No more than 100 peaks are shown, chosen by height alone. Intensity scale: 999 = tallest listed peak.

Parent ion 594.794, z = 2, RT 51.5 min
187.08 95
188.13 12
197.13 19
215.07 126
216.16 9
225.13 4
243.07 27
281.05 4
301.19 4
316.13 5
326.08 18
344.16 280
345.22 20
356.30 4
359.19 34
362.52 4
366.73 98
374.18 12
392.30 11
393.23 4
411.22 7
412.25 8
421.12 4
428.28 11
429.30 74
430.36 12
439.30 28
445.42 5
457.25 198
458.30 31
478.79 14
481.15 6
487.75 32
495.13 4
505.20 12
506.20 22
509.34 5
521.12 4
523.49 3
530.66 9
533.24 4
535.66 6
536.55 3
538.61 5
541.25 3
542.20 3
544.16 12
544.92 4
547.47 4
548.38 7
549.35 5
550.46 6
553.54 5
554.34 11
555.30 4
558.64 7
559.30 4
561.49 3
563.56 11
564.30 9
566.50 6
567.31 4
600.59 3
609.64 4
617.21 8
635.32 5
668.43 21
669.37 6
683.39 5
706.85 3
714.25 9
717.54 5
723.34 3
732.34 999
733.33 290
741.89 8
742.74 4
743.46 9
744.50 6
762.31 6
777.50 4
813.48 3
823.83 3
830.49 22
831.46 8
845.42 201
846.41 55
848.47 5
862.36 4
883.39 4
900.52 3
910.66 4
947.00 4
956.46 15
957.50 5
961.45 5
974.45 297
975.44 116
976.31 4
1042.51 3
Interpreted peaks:
  359.19 y3
  506.20 y4
  732.34 y6
  366.73 y6++
  845.42 y7
  974.45 y8
  487.75 y8++
  215.07 b2
  344.16 b3
  457.25 b4
  830.49 b7
  439.30 b4-H2O
  187.08 a2
  429.30 a4
  458.30 b4 M+1
  733.33 y6 M+1
  831.46 b7 M+1
  846.41 y7 M+1
  975.44 y8 M+1
Leading candidate: TLEIPEM[Oxidation]PDK, 99%
Modified residues: oxidation on M7; Monoisotopic mass: 1187.5744 Da; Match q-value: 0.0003; Protein match: ABC transporter substrate-binding protein PnrA-like domain-containing protein (mhp623, Q5ZZT4); Residues: 423-432; Precursor neutral mass: 1187.573 Da; Residues the ladder does not order: T1-L2, P5-E6, P8-K10

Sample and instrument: The study's record names Mesomycoplasma hyopneumoniae 232 and Mycoplasma feriruminatoris. Recorded for this sample: strain: 232; material: cells; medium: Hayflick medium without glucose with 0.5% sodium pyruvate; time: 48 h growth. Protease for the digest: trypsin. Fragment spectra were generated by CID and measured on LTQ Orbitrap Velos. Expect fragment mass errors of up to 0.5 m/z.